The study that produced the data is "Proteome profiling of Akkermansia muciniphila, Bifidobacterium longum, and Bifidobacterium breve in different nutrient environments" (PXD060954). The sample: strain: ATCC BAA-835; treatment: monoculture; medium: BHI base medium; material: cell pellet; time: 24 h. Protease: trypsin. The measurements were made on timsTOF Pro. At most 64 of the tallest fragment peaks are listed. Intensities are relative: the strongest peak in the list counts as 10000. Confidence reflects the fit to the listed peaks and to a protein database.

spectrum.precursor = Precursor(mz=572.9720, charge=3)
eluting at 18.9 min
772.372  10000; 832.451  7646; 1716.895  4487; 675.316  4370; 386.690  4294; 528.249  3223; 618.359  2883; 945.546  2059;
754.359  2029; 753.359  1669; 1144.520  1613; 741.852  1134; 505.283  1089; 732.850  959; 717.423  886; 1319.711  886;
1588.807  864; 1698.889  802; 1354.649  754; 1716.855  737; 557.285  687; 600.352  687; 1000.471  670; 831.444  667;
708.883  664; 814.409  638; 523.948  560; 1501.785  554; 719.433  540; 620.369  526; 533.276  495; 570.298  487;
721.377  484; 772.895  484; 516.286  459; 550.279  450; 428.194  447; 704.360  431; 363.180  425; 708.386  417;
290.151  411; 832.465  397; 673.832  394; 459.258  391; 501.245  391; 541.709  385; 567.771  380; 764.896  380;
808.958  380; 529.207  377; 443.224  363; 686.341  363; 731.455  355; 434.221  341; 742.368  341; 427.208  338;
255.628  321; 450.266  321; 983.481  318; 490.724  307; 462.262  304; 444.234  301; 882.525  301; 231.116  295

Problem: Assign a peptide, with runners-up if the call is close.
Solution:
- KFGATLVDIPFTHDR - 99%

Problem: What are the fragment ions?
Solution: 290.151 = y(2); 427.208 = y(3); 528.249 = y(4); 675.316 = y(5); 772.372 = y(6); 386.690 = y(6)^2+; 443.224 = y(7)^2+; 1000.471 = y(8); 550.279 = y(9)^2+; 721.377 = y(13)^2+; 1588.807 = y(14); 505.283 = b(5); 618.359 = b(6); 717.423 = b(7); 832.451 = b(8); 945.546 = b(9); 255.628 = y(4)-H2O^2+; 754.359 = y(6)-H2O; 434.221 = y(7)-H2O^2+; 600.352 = b(6)-H2O; 1716.895 = parent; 459.258 = IPFT internal

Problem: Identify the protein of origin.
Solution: Endoribonuclease YbeY (ybeY, B2UMF7), residues 147 to 161.

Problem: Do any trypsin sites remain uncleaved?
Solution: 1 found, after K1.

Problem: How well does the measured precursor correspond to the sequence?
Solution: Error -3.1 ppm vs. calculated m/z 572.9738.

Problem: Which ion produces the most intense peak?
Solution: The annotation at m/z 772.372 is y(6), which stands for the last 6 residues (PFTHDR), charge 1+.